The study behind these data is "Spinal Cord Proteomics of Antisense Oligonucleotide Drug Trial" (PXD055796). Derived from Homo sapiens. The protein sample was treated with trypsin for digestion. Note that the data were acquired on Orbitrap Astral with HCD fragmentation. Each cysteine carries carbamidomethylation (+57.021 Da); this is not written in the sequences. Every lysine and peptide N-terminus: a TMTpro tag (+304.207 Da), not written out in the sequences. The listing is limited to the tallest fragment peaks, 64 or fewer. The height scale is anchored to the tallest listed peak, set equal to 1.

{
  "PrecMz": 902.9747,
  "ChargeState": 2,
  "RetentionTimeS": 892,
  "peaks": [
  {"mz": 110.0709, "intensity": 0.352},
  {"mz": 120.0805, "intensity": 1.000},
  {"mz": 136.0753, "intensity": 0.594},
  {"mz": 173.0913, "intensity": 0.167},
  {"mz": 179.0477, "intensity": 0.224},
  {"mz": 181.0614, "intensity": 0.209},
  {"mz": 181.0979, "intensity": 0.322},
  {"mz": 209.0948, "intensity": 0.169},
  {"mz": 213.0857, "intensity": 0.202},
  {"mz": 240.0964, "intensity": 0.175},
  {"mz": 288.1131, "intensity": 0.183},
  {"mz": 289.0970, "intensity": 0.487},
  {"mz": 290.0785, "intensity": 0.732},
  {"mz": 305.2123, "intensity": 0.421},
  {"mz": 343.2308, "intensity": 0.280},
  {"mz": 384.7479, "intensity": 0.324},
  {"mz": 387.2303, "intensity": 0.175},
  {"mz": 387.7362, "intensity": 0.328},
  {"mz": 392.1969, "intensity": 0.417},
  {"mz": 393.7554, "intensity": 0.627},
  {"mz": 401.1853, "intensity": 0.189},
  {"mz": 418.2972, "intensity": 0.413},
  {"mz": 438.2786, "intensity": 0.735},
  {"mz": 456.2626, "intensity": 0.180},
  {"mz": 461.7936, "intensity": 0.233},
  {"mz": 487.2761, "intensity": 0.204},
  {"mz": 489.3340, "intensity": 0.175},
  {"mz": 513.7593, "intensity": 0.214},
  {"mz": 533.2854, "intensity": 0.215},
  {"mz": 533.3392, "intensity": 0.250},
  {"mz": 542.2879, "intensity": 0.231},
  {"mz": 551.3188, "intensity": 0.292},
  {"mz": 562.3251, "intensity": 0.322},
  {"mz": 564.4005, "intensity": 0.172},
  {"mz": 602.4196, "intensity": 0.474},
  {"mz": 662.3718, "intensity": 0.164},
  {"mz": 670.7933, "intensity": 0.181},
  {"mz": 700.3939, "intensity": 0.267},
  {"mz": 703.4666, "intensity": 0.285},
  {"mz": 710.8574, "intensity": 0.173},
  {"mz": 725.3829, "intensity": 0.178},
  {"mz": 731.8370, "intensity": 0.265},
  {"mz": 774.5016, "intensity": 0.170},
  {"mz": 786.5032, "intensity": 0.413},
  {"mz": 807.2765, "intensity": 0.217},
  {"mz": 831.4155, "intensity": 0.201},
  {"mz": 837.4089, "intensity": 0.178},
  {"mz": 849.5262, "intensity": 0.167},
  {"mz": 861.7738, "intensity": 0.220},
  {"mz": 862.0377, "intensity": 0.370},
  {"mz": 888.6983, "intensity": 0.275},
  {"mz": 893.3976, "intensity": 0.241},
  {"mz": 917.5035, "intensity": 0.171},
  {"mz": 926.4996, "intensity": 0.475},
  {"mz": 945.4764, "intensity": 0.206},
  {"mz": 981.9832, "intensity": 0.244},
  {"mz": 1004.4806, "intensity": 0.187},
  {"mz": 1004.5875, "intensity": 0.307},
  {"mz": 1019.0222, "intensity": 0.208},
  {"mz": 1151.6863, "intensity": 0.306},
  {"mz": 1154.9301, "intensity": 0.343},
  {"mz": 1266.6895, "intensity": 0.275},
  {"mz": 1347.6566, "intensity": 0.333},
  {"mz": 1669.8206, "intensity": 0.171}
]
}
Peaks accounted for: y1 +C 179.0477, b1 +L 418.2972, b2 +A 489.3340, b3 +L 602.4196, b4 +T 703.4666, b7 +TAE 1004.5875, y2-18 289.0970, y2-17 290.0785, b5-18 786.5032, immonium F 120.0805, immonium Y 136.0753, whole tag 305.2123
Best match: LALTTAEFLAYQC, firm, 99%
PTMs: only the fixed ones
Elemental formula: C76[13C]7H130N16[15N]2O24S
Cleavages seen: 6 of 12
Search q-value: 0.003
Order not fixed by the main ion series: T5-E7, F8-Q12